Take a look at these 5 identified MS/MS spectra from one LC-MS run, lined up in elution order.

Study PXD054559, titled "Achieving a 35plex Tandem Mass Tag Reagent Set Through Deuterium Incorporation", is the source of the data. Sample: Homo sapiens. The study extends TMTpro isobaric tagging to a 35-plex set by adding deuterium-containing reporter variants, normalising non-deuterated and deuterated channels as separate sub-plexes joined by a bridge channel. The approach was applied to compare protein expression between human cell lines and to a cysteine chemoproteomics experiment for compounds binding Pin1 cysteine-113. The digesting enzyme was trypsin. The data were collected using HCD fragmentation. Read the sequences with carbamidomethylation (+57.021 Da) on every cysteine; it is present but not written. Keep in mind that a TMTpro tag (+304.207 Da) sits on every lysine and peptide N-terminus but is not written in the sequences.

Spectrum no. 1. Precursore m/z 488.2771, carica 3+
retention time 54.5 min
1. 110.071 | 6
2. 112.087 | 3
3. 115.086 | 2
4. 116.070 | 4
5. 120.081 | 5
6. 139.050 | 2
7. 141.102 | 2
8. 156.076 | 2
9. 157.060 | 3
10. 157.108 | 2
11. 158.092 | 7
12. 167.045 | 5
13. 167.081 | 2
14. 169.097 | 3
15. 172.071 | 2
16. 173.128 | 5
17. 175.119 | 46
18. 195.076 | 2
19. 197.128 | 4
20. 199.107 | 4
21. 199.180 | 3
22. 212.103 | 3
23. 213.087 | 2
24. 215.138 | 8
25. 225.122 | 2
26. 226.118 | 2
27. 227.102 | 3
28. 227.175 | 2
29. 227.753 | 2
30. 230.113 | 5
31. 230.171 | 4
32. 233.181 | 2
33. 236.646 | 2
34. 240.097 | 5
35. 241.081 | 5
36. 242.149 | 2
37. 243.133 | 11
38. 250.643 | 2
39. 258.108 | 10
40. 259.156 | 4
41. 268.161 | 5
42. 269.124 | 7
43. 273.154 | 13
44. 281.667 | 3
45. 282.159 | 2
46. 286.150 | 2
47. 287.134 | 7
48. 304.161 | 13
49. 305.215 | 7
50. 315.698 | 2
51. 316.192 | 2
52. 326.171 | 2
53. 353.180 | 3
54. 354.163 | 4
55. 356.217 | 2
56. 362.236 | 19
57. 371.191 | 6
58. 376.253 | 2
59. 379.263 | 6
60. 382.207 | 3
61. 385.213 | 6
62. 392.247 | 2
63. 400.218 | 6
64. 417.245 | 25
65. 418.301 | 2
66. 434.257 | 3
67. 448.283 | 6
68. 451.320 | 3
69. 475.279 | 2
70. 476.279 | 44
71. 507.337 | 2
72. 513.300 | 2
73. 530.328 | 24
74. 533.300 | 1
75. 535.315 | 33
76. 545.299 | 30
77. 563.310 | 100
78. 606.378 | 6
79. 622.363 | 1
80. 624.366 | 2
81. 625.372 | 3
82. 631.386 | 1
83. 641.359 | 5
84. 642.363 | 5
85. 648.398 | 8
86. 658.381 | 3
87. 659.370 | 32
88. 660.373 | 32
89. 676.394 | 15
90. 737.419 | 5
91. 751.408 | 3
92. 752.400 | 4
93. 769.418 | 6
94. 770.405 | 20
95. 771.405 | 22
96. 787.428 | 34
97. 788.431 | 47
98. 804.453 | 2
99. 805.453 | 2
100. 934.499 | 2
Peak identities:
mz,ion
175.119,y1
304.161,y2
417.245,y3
530.328,y4
659.370,y5
787.428,y6
362.236,b1
476.279,b2
563.310,b3
676.394,b4
804.453,b5
157.108,y1-H2O
158.092,y1-NH3
286.150,y2-H2O
287.134,y2-NH3
400.218,y3-NH3
513.300,y4-NH3
641.359,y5-H2O
769.418,y6-H2O
770.405,y6-NH3
385.213,y6-H2O²⁺
545.299,b3-H2O
658.381,b4-H2O
448.283,a2
535.315,a3
648.398,a4
199.180,internal-IL-CO
215.138,internal-EI-CO
225.122,internal-EI-H2O
227.175,internal-IL
230.113,internal-QE-CO
240.097,internal-QE-H2O
242.149,internal-LQ
243.133,internal-EI
258.108,internal-QE
353.180,internal-LQE-H2O
356.217,internal-EIL
371.191,internal-LQE
112.087,imm. R-NH3
305.215,tag ion
805.453,b5 13C
Leading candidate: GNSLQEILER
Probability: 99%
Precursor mass error: -1.2 ppm; Bonds covered: 9 of 9; Protein's organism: Homo sapiens; Observed mass: 1461.809 Da; Order taken from the database: none

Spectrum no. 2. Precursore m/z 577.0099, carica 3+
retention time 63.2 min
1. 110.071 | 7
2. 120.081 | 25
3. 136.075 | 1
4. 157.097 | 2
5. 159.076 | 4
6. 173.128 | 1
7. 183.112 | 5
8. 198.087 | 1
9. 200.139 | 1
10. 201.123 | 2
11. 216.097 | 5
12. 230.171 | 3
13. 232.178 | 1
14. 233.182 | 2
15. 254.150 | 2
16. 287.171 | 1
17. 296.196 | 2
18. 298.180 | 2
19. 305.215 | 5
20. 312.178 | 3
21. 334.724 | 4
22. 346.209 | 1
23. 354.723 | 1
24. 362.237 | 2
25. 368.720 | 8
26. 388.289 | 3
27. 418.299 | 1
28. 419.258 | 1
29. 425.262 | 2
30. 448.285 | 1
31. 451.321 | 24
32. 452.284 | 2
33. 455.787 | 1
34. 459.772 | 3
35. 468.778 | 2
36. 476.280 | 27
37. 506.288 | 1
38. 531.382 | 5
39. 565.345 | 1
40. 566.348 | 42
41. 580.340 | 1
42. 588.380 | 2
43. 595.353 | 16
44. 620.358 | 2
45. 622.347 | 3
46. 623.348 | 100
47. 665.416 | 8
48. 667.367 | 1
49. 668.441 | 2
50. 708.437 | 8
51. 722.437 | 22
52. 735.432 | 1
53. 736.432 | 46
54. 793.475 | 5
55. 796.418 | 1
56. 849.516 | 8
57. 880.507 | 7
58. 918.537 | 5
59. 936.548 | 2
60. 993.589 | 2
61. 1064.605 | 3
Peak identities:
mz,ion
451.321,y1
566.348,y2
665.416,y3
722.437,y4
793.475,y5
880.507,y6
993.589,y7
362.237,b1
476.280,b2
623.348,b3
736.432,b4
849.516,b5
936.548,b6
1064.605,b8
918.537,b6-H2O
448.285,a2
595.353,a3
708.437,a4
157.097,internal-GV
159.076,internal-SA
173.128,internal-LS-CO
183.112,internal-LS-H2O
198.087,internal-SAG-H2O
201.123,internal-LS
216.097,internal-SAG
120.081,imm. F
305.215,tag ion
Leading candidate: GNFILSAGVDK
Probability: 99%
Precursor mass error: +0.7 ppm; Bonds covered: 10 of 10; Protein's organism: Homo sapiens; Observed mass: 1728.008 Da; Order taken from the database: none

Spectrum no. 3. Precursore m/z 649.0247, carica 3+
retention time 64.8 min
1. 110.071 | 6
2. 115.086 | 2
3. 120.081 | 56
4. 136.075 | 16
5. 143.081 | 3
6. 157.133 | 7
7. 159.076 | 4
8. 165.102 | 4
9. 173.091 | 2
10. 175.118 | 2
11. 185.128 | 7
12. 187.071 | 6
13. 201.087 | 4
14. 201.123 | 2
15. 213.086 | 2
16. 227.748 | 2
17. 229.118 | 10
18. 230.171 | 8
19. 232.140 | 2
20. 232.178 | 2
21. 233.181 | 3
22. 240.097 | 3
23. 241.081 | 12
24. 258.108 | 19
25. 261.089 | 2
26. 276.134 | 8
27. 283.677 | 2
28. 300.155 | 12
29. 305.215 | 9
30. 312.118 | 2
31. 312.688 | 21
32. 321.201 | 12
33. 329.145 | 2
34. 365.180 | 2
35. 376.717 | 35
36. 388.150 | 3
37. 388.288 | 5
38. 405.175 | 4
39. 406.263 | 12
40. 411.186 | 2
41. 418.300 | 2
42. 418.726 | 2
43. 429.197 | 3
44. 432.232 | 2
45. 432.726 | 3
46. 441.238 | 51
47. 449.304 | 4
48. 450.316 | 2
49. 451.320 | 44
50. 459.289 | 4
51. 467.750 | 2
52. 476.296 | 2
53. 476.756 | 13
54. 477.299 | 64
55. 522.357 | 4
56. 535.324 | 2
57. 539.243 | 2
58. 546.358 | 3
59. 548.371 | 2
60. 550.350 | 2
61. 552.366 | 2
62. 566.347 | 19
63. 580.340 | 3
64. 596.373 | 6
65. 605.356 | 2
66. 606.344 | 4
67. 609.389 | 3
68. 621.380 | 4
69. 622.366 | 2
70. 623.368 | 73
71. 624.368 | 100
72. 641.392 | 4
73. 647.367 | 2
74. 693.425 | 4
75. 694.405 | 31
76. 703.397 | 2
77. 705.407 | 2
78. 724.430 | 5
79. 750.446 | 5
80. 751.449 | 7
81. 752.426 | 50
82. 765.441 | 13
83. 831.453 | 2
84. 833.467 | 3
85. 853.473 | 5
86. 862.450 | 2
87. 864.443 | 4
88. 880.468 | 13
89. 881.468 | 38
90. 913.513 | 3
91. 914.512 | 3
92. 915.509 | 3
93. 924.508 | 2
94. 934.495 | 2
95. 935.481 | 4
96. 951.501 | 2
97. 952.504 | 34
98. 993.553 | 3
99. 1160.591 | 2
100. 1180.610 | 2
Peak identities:
mz,ion
451.320,y1
566.347,y2
283.677,y2²⁺
623.368,y3
694.405,y4
765.441,y5
880.468,y6
993.553,y7
441.238,y10³⁺
406.263,b1
477.299,b2
624.368,b3
752.426,b4
881.468,b5
952.504,b6
1180.610,b8
605.356,y3-H2O
606.344,y3-NH3
459.289,b2-H2O
864.443,b5-NH3
934.495,b6-H2O
935.481,b6-NH3
449.304,a2
596.373,a3
724.430,a4
853.473,a5
924.508,a6
115.086,internal-AA-CO
143.081,internal-AA
157.133,internal-AL-CO
159.076,internal-DA-CO
173.091,internal-EA-CO
185.128,internal-AL
187.071,internal-DA
201.087,internal-EA
201.123,internal-LD-CO
229.118,internal-LD
240.097,internal-QE-H2O
258.108,internal-QE
276.134,internal-FQ
300.155,internal-ALD
329.145,internal-QEA
405.175,internal-FQE
429.197,internal-EALD
120.081,imm. F
305.215,tag ion
Leading candidate: TAFQEALDAAGDK
Probability: 99%
Precursor mass error: +3.8 ppm; Bonds covered: 12 of 12; Protein's organism: Homo sapiens; Observed mass: 1944.052 Da; Order taken from the database: none
Further peaks fit a co-eluting peptide: IGAFGYMECSAK (3+, m/z 648.01): y2 522.357, b3 546.358, y3 609.389, b4 693.425, b5 750.446, b6 913.513

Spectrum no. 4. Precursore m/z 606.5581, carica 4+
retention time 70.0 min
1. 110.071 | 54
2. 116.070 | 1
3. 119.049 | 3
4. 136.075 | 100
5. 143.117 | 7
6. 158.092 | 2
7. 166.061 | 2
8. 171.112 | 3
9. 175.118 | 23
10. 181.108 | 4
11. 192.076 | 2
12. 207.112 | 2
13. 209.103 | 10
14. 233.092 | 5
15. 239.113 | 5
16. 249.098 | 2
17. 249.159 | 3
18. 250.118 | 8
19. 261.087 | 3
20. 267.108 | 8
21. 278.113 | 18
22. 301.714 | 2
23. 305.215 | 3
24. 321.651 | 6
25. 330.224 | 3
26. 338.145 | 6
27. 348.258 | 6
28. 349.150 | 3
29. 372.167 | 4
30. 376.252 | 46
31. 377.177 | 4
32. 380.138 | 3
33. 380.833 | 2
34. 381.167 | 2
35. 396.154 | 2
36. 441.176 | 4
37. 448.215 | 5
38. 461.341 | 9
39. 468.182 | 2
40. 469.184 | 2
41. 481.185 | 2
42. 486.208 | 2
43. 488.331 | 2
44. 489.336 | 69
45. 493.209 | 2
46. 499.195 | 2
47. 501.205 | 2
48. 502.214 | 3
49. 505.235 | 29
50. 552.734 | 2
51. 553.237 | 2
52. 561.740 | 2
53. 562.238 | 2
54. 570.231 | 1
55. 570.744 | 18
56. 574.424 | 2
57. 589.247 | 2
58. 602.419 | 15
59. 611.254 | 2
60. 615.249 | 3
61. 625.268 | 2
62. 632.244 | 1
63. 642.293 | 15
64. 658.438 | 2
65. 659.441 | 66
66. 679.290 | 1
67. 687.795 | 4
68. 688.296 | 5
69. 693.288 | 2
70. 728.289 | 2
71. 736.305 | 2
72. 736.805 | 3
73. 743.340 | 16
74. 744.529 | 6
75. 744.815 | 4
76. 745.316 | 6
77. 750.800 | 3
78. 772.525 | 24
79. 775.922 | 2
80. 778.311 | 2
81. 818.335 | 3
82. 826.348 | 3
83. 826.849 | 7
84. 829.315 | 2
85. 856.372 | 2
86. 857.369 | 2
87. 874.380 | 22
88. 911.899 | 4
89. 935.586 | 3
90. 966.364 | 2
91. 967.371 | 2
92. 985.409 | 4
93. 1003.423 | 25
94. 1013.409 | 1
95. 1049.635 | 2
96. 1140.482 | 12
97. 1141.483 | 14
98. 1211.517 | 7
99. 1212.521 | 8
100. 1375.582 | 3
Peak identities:
mz,ion
175.118,y1
377.177,y3
448.215,y4
505.235,y5
642.293,y6
321.651,y6²⁺
743.340,y7
874.380,y8
1003.423,y9
502.214,y9²⁺
1140.482,y10
570.744,y10²⁺
380.833,y10³⁺
1211.517,y11
687.795,y12²⁺
744.815,y13²⁺
826.348,y14²⁺
376.252,b1
489.336,b2
602.419,b3
659.441,b4
772.525,b5
935.586,b6
1049.635,b7
158.092,y1-NH3
625.268,y6-NH3
856.372,y8-H2O
985.409,y9-H2O
493.209,y9-H2O²⁺
561.740,y10-H2O²⁺
736.305,y13-NH3²⁺
348.258,a1
461.341,a2
574.424,a3
744.529,a5
143.117,internal-IG-CO
171.112,internal-IG
181.108,internal-AH-CO
209.103,internal-AH
239.113,internal-TH
249.098,internal-HE-H2O
250.118,internal-YN-CO
267.108,internal-HE
278.113,internal-YN
338.145,internal-AHE
349.150,internal-NYA
372.167,internal-YAH
441.176,internal-YNY
469.184,internal-AHEM
486.208,internal-NYAH
499.195,internal-HEMT
501.205,internal-YAHE
110.071,imm. H
136.075,imm. Y
305.215,tag ion
381.167,y10³⁺ 13C
562.238,y10-H2O²⁺ 13C
688.296,y12²⁺ 13C
736.805,y13-NH3²⁺ 13C
745.316,y13²⁺ 13C
1141.483,y10 13C
1212.521,y11 13C
Leading candidate: AIIGLYNYAHEMTHGASDR
Probability: 99%
Precursor mass error: +0.4 ppm; Bonds covered: 17 of 18; Protein's organism: Homo sapiens; Observed mass: 2422.203 Da; Order taken from the database: S17-D18

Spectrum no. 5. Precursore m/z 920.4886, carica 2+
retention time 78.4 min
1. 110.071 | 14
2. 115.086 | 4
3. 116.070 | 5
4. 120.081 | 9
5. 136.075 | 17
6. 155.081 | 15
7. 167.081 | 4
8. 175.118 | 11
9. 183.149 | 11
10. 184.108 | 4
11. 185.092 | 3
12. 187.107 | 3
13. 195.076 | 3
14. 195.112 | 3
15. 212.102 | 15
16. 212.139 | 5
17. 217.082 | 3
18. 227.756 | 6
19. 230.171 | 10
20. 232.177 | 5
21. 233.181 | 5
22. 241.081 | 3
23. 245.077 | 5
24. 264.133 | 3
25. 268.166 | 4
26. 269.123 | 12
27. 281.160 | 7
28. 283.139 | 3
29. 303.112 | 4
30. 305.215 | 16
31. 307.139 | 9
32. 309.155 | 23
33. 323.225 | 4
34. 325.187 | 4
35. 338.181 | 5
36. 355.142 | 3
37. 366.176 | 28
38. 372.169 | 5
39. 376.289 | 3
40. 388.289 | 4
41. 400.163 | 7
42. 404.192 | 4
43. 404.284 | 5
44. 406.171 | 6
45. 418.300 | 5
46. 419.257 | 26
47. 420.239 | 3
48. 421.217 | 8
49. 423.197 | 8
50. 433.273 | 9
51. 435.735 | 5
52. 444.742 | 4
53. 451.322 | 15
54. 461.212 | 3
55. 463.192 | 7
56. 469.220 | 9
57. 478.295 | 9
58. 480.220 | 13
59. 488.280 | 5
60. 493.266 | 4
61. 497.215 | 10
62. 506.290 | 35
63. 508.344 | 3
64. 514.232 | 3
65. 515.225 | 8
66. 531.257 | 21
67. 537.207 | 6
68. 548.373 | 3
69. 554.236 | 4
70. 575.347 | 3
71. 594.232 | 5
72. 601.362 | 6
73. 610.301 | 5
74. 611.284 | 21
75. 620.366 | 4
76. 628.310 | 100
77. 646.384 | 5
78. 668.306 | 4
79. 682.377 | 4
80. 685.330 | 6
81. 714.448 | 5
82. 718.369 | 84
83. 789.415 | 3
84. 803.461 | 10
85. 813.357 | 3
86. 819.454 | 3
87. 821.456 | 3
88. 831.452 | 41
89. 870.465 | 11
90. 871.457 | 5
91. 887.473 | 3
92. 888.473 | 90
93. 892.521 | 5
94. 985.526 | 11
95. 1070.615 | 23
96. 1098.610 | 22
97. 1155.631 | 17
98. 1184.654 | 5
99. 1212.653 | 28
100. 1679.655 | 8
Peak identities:
mz,ion
531.257,y5
628.310,y6
685.330,y7
419.257,b1
506.290,b2
718.369,b4
831.452,b5
888.473,b6
985.526,b7
1098.610,b8
1155.631,b9
1212.653,b10
514.232,y5-NH3
611.284,y6-NH3
668.306,y7-NH3
488.280,b2-H2O
870.465,b6-H2O
478.295,a2
575.347,a3
803.461,a5
1070.615,a8
1184.654,a10
155.081,internal-GP
167.081,internal-SP-H2O
184.108,internal-PN-CO
185.092,internal-SP
195.112,internal-PP
212.102,internal-PN
268.166,internal-LGP
269.123,internal-PNG
303.112,internal-NGM
309.155,internal-PPN
325.187,internal-GPIG
366.176,internal-GPPN
400.163,internal-PNGM
497.215,internal-PPNGM
305.215,tag ion
Leading candidate: NSPDLGPIGGPPNGML
Probability: 90%
Precursor mass error: +5.7 ppm; Bonds covered: 10 of 15; Protein's organism: Homo sapiens; Observed mass: 1838.963 Da; Order taken from the database: P3-D4, P12-L16